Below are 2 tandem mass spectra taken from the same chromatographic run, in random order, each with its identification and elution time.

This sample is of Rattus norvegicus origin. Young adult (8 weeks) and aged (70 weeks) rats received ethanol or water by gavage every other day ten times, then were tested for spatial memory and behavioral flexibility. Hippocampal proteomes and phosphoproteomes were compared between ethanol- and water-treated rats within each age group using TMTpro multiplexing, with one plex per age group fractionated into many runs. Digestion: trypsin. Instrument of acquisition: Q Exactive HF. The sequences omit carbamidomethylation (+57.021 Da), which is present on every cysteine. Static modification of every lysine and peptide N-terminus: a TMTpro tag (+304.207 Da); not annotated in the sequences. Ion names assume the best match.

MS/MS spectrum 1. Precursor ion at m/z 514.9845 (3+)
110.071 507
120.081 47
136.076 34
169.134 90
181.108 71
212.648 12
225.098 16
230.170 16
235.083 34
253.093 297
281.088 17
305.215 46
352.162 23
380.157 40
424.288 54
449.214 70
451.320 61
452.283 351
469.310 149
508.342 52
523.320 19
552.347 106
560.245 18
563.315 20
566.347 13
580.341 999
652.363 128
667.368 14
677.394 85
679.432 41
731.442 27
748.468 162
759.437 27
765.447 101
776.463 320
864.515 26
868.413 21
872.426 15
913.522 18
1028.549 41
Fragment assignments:
mz,ion
452.283,b1
652.363,b3
765.447,b4
451.320,y1
424.288,a1
120.081,imm. F
305.215,cleaved tag
679.432,y3
864.515,b5
523.320,b2
Best match: FAELVVEK
Est. probability: 99%
Recorded at 77.8 min

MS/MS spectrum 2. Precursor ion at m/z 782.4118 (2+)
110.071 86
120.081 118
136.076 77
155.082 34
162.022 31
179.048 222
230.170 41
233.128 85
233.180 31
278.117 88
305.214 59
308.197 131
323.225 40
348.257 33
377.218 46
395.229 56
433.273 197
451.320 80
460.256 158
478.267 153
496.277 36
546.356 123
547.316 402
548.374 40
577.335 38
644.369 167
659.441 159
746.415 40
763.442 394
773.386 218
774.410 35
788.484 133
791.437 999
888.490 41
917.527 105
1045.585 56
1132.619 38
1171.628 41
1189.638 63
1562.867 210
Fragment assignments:
mz,ion
791.437,b4
547.316,b2
763.442,a4
179.048,y1
773.386,y7
433.273,b1
644.369,b3
308.197,PPL internal
120.081,imm. F
278.117,y2
305.214,cleaved tag
395.229,PPLS internal
888.490,b5
496.277,PPLST internal
774.410,b4-NH3
Best match: QNPFPPLSTVC
Est. probability: 99%
Recorded at 86.6 min